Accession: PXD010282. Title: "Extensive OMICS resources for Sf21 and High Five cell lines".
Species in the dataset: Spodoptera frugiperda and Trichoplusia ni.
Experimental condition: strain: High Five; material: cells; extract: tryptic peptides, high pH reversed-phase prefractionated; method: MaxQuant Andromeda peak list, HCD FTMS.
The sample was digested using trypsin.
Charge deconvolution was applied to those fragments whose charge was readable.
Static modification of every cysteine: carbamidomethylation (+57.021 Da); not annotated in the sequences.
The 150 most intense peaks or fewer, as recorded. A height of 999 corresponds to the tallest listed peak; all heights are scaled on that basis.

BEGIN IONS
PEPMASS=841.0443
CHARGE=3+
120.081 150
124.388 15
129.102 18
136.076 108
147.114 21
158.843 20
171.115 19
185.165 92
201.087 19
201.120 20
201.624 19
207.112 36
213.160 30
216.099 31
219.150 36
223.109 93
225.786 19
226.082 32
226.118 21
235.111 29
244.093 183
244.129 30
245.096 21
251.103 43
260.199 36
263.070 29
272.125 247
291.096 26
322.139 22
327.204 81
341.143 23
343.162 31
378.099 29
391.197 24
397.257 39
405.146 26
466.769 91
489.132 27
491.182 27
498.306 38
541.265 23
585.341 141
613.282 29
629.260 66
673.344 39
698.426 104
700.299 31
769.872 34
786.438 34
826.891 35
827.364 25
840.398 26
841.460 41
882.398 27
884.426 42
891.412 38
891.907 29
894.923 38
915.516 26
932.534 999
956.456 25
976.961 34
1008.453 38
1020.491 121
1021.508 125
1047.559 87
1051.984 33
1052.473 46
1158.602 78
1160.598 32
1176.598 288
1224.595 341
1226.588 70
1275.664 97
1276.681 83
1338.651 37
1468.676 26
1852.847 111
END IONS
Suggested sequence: GDVFSYAEDDM[Oxidation]VEDPHLSTHLK, probability 99%
Modified residues: oxidation on M11; Intensity explained: 59%; Bond coverage: 16 of 21; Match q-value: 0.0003; Species: Trichoplusia ni; Residues whose order the peaks leave open: G1-V3, D9-M11, P15-H16
Labelled peaks: y1 147.114, y2 260.199, y3 397.257, y4 498.306, y5 585.341, y6 698.426, y8 932.534, y8(2+) 466.769, y9 1047.559, y10 1176.598, y11 1275.664, y14(2+) 826.891, y15(2+) 891.412, y16 1852.847, y17(2+) 1008.453, y18(2+) 1051.984, b3 272.125, y1-H2O 129.102, y8-NH3 915.516, y10-H2O 1158.602, y15-H2O(2+) 882.398, a3 244.129, internal AE 201.087, internal SY-CO 223.109, internal SY 251.103, internal DM[Oxidation] 263.070, internal SYA 322.139, internal DDM[Oxidation] 378.099, internal DM[Oxidation]VE 491.182, internal PHLSTH 673.344, immonium F 120.081, immonium Y 136.076, y15(2+) isotope 891.907